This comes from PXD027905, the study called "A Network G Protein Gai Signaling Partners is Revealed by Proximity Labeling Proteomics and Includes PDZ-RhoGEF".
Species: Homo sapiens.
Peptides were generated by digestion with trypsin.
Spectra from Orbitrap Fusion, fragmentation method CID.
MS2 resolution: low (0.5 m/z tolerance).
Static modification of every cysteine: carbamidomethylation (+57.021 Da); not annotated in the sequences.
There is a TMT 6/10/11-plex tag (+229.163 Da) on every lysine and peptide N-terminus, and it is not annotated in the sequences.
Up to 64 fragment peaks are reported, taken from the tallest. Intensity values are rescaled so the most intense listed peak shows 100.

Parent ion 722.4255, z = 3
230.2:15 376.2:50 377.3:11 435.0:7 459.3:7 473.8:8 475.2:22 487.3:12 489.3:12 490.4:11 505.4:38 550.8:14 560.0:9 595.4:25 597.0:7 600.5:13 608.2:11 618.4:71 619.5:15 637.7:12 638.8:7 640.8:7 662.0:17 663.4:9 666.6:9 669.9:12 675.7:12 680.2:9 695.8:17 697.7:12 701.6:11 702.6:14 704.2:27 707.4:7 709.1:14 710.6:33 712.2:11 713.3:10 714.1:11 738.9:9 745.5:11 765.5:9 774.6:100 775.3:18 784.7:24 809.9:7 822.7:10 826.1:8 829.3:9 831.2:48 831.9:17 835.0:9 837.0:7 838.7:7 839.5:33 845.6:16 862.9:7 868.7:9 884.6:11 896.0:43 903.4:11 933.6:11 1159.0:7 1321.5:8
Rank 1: NYLNTLSTALNILEK
ID confidence: probable, 90%
Modifications: only the fixed ones
Precursor error: +1.7 ppm
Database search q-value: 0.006
Annotated peaks: 376.2 y(1); 377.3 y(1) isotope; 487.3 y(2)-H2O; 489.3 b(2)-H2O; 505.4 y(2); 560.0 b(8)-H2O++; 595.4 b(9)-H2O++; 600.5 y(3)-H2O or y(9)-H2O++; 618.4 y(3); 619.5 y(3) isotope; 707.4 y(11)-H2O++; 709.1 b(11)-H2O++; 774.6 b(12)++; 831.2 b(13)++; 845.6 y(5)